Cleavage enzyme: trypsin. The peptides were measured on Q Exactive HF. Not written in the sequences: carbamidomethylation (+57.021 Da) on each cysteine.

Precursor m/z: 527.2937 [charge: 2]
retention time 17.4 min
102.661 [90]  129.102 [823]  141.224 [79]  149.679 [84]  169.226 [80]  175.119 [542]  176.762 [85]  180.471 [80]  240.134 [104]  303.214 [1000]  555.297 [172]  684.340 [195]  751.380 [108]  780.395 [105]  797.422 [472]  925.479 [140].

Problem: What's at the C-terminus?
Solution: Arginine [R].

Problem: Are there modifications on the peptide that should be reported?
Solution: No.

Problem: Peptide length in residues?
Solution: 8 amino acid residues.

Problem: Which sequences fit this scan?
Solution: {"KQIEHDKR": "very high, 99%"}

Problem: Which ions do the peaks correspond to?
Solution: 175.119 = y(1) | 303.214 = y(2) | 555.297 = y(4) | 684.340 = y(5) | 797.422 = y(6) | 925.479 = y(7) | 751.380 = b(6) | 780.395 = y(6)-NH3 | 240.134 = b(2)-NH3